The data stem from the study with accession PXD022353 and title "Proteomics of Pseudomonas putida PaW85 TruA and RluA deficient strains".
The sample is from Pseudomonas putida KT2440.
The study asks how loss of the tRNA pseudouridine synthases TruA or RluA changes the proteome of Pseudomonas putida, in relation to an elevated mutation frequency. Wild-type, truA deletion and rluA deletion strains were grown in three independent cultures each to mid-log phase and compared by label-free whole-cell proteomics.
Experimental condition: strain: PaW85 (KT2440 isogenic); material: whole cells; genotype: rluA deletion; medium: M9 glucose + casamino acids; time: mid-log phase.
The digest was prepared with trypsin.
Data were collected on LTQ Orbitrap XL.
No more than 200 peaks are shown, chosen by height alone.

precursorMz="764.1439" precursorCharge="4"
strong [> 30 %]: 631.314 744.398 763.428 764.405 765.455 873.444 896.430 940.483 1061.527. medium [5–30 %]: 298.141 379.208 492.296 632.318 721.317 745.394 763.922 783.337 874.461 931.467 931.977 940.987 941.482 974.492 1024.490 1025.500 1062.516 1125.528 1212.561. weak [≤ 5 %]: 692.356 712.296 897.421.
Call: QLHIPLGDVSVGKFSDGEISTEINENVR (90%)
Chemical formula: C132H213N37O46
Matched intensity: 46%
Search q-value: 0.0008
From protein: Ribose-phosphate pyrophosphokinase (prs, Q88PX6)
Taxon: Pseudomonas putida
Annotation:
y5 631.314
y6 744.398
b18(2+) 940.483
y7 873.444
y9 1061.527
y8 974.492
b18(2+)+i 940.987
b3 379.208
b8 874.461
b4 492.296
y5+i 632.318
b18-H2O(2+) 931.467
b18(2+)+2i 941.482
b18-H2O(2+)+i 931.977